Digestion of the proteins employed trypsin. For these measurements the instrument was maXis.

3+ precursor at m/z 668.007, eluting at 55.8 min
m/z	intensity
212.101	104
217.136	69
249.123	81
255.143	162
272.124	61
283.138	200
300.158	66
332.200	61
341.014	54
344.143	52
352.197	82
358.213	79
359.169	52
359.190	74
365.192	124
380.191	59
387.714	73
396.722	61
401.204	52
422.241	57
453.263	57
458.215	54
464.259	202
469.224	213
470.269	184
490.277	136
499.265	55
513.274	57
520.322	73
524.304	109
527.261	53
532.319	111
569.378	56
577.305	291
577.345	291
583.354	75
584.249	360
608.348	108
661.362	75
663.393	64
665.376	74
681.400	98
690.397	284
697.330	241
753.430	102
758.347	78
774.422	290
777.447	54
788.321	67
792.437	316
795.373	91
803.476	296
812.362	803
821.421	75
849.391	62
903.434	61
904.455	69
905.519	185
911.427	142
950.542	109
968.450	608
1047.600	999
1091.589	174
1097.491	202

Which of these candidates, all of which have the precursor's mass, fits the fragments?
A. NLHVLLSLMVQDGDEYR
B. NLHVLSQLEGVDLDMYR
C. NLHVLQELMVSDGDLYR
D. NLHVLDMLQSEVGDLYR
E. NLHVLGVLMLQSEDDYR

Candidate B.

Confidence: 99%
Assignments: 272.124 int. GVD; 300.158 int. LEG; 344.143 int. DLD; 365.192 b3; 387.714 b7-H2O^2; 396.722 b7^2; 453.263 b8^2; 464.259 b4; 469.224 y3; 577.345 b5; 584.249 y4; 697.330 y5; 774.422 b7-H2O; 792.437 b7; 812.362 y6; 905.519 b8; 911.427 y7; 968.450 y8; 1091.589 b10; 1097.491 y9